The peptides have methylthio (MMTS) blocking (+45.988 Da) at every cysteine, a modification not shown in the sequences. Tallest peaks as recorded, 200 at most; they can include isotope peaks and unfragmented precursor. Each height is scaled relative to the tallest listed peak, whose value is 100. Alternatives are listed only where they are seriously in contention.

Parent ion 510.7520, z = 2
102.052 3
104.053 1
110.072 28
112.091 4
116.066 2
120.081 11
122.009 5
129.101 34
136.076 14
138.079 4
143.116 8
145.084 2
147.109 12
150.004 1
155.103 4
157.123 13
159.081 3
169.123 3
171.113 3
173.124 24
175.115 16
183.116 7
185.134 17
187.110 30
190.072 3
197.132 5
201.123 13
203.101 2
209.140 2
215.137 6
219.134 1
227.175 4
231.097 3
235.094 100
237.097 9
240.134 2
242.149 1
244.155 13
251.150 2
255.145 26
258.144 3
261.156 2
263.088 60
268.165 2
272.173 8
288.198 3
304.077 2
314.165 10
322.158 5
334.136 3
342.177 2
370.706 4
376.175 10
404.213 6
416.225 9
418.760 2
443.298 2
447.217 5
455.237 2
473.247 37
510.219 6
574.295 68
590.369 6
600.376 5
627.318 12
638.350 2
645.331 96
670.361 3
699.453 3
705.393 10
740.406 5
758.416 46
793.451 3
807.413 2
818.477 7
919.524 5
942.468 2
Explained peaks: 272.173 (y2), 416.225 (y4), 473.247 (y5), 574.295 (y6), 645.331 (y7), 758.416 (y8), 263.088 (b2), 376.175 (b3), 255.145 (y2-NH3), 342.177 (y3-NH3), 455.237 (y5-H2O), 627.318 (y7-H2O), 314.165 (y7-H2O(2+)), 740.406 (y8-H2O), 370.706 (y8-H2O(2+)), 122.009 (a1), 235.094 (a2), 227.175 (int(LI))
Peptide matches:
  CLIATGGSPR: almost certain
Calculated mass: 1019.4892 Da | Precursor error: +0.2 ppm | Share of listed intensity explained: 56% | Cleavages seen: 6 of 9 | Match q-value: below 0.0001 | Order not shown by the fragments: C1-L2, G7-S8, P9-R10

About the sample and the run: Origin (species): Gallus gallus. The sample: strain: specific-pathogen-free White Leghorn; material: spleen; time: 4 days post-infection. The digest was prepared with trypsin. Spectra were acquired on Q Exactive.